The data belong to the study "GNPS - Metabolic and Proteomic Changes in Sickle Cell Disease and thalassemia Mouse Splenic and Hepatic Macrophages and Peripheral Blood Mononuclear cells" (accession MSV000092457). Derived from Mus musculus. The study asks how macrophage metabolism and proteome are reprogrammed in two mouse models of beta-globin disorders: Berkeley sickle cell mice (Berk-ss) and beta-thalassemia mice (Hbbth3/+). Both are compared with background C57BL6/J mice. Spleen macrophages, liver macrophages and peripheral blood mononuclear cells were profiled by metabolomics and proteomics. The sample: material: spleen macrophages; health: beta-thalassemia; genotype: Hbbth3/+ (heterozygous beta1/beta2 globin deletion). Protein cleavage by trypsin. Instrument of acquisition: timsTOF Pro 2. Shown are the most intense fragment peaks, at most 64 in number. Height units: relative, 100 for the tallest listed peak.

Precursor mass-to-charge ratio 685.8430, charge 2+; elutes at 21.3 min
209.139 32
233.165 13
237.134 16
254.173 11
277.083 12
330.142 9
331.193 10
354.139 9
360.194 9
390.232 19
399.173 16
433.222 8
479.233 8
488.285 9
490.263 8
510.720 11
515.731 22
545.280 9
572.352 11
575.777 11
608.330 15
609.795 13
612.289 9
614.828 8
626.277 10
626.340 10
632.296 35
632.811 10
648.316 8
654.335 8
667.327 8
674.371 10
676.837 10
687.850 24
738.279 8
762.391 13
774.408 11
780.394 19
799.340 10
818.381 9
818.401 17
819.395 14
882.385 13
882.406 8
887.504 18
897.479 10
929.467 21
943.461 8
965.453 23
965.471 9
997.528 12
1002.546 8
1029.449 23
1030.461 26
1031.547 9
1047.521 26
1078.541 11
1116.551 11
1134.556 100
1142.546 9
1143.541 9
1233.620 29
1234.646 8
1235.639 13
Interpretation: HVSC[Carbamidomethyl]LSDLVGQR - very high
Formula: C56H95N19O19S
Explained intensity: 30%
Bond coverage: 7 of 11
Species: Mus musculus
Measured neutral mass: 1369.671 Da
Order not fixed by the main ion series: S6-D7, L8-V9, G10-R12
Matched peaks: 360.194: y3, 572.352: y5, 774.408: y7, 887.504: y8, 1047.521: y9, 1134.556: y10, 1233.620: y11, 237.134: b2, 799.340: b7, 1116.551: y10-H2O, 209.139: a2, 676.837: p-H2O 2+